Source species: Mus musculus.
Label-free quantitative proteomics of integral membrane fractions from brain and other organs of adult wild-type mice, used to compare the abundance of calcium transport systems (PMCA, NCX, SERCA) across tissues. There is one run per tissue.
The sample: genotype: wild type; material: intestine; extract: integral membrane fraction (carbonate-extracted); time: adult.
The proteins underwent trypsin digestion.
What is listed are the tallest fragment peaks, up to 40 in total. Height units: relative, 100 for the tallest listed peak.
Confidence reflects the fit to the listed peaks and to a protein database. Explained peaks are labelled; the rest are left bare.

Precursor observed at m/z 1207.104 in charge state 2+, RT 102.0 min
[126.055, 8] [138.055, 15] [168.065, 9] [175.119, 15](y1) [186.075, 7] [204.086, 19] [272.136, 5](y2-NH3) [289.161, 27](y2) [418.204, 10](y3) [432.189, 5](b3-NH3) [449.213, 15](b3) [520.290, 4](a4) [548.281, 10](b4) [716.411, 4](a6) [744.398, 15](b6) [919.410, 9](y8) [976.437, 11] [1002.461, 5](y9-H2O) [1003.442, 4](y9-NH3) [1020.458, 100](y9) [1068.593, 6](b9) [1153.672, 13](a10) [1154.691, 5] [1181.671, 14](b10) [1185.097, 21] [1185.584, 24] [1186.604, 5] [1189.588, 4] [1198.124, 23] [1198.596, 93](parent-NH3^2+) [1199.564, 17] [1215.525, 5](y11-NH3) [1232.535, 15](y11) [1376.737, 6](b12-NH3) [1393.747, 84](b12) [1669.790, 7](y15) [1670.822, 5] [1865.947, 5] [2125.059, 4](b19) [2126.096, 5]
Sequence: RYEVPVPLNIPDTPTSSEENR (99%)
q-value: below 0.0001
Residues whose order the peaks leave open: R1-E3, P5-V6, P7-N9, P11-D12, P14-E18